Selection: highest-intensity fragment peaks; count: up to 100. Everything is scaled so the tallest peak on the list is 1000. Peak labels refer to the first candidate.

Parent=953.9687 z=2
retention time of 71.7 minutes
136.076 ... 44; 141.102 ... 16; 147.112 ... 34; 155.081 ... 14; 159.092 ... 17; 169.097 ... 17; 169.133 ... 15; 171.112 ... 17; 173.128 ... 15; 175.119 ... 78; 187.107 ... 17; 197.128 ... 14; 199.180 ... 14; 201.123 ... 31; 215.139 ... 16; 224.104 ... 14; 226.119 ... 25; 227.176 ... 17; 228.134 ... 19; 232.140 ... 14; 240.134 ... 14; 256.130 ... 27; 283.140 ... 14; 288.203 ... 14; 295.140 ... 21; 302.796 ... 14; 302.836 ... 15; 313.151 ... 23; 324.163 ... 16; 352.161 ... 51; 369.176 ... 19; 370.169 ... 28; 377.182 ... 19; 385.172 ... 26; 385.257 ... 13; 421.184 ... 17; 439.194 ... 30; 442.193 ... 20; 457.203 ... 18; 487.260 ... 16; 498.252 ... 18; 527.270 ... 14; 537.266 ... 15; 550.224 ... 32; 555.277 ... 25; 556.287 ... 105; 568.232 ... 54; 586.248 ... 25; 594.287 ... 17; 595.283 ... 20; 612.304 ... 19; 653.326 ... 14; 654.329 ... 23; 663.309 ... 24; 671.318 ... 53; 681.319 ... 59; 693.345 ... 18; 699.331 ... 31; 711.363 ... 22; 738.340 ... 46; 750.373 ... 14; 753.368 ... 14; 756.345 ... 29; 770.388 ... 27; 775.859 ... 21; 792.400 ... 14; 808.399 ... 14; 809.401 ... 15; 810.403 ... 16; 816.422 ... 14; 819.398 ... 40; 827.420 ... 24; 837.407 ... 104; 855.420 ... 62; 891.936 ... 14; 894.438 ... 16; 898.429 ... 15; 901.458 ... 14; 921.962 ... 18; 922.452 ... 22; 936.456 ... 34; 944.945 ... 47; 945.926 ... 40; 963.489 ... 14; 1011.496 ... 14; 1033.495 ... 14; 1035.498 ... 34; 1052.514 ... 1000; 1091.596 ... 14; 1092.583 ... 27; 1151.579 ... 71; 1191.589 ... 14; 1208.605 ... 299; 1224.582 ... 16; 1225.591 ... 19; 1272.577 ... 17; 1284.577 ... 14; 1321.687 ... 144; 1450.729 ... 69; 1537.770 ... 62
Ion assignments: 175.119 = y1 | 556.287 = y4 | 671.318 = y5 | 770.388 = y6 | 898.429 = y7 | 1052.514 = y9 | 1151.579 = y10 | 1208.605 = y11 | 1321.687 = y12 | 1450.729 = y13 | 1537.770 = y14 | 370.169 = b5 | 457.203 = b6 | 586.248 = b7 | 699.331 = b8 | 756.345 = b9 | 855.420 = b10 | 1035.498 = y9-NH3 | 1191.589 = y11-NH3 | 352.161 = b5-H2O | 439.194 = b6-H2O | 568.232 = b7-H2O | 681.319 = b8-H2O | 738.340 = b9-H2O | 837.407 = b10-H2O | 827.420 = a10 | 141.102 = internal PA-CO | 155.081 = internal GP | 169.097 = internal PA | 169.133 = internal VP-CO | 171.112 = internal LG | 197.128 = internal VP | 226.119 = internal GPA | 228.134 = internal QV | 256.130 = internal PAS | 283.140 = internal PGQ | 313.151 = internal SGPA | 385.172 = internal PASE | 498.252 = internal PASEL | 555.277 = internal PASELG | 136.076 = imm(Y)
Candidate: GSGPASELGVPGQVDFYAR [0.99]
Mods: none
Formula: C84H127N23O28
Calculated mass: 1905.9221 Da
Mass error: +0.4 ppm
Explained intensity: 72%
Bonds covered: 11 of 18
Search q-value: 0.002
Species: Mus musculus
Stretches of unproven order: G1-A5, P11-G12, F16-A18

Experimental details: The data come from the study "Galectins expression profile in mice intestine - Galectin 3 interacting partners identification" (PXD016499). Origin (species): Mus musculus. The sample: strain: C57BL/6; material: jejunum enterocytes. Proteolysis was carried out with trypsin. The data were collected using HCD fragmentation.